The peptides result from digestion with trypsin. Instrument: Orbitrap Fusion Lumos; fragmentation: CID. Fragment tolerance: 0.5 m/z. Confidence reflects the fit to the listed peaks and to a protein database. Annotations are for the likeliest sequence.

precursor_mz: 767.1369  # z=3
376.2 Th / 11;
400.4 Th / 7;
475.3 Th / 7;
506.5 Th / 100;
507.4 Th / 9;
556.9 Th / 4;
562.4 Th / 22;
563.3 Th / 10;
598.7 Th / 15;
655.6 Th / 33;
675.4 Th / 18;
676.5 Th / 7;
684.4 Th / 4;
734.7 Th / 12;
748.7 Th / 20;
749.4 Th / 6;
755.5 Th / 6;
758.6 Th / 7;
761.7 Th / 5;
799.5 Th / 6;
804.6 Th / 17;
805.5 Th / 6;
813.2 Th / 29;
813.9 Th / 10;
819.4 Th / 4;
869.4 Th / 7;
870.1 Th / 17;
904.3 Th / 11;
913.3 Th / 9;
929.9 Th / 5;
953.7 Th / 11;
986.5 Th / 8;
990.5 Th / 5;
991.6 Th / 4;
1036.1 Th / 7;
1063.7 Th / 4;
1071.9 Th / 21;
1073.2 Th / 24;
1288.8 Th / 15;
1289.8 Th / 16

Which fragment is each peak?
376.2 -> y1, 475.3 -> y2, 562.4 -> y3, 675.4 -> y4, 804.6 -> y5, 990.5 -> y6, 1288.8 -> y9, 929.9 -> y12^2, 799.5 -> b3, 400.4 -> b3^2, 506.5 -> b5^2, 598.7 -> b7^2, 655.6 -> b8^2, 748.7 -> b9^2, 813.2 -> b10^2, 869.4 -> b11^2, 913.3 -> b12^2, 904.3 -> b12-H2O^2, 953.7 -> b13-H2O^2, 563.3 -> y3 13C, 676.5 -> y4 13C, 805.5 -> y5 13C

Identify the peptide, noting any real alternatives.
[+229.1629]-VIK[+229.1629]PDIANWELSVK[+229.1629]
Match confidence: 99%
Other contenders: none in contention

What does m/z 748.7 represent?
m/z 748.7 is b9^2: the first 9 residues (VIKPDIANW), charge 2+.

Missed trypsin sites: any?
There are none.